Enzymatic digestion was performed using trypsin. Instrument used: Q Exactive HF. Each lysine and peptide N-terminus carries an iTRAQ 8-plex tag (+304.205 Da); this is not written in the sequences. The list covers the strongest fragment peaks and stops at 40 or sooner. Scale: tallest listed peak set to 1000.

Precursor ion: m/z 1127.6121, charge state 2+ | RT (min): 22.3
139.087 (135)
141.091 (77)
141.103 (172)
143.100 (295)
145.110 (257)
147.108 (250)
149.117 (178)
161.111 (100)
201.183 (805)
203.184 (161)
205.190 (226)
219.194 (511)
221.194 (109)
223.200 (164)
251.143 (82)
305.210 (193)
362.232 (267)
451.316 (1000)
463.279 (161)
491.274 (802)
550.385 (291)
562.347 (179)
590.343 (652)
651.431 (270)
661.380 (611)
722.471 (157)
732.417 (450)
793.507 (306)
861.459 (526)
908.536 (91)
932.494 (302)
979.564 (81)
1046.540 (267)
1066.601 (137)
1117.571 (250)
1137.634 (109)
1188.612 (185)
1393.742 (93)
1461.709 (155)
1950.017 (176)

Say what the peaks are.
* 451.316 = y1
* 550.385 = y2
* 651.431 = y3
* 722.471 = y4
* 793.507 = y5
* 908.536 = y6
* 979.564 = y7
* 1066.601 = y8
* 1137.634 = y9
* 1393.742 = y12
* 362.232 = b1
* 491.274 = b2
* 590.343 = b3
* 661.380 = b4
* 732.417 = b5
* 861.459 = b6
* 932.494 = b7
* 1046.540 = b8
* 1117.571 = b9
* 1188.612 = b10
* 1461.709 = b13
* 463.279 = a2
* 562.347 = a3
* 305.210 = whole tag

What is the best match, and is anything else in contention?
GEVAAEANAASADAATVK
Conf.: high, 99%

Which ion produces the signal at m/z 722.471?
The m/z 722.471 peak is y4, meaning the last 4 residues (ATVK), charge 1+.

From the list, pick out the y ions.
y1, y2, y3, y4, y5, y6, y7, y8, y9 and y12.

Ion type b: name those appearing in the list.
b1, b2, b3, b4, b5, b6, b7, b8, b9, b10 and b13.

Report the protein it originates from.
MARCKS-like 1b (A0A3Q1ED37), residues 8 to 25.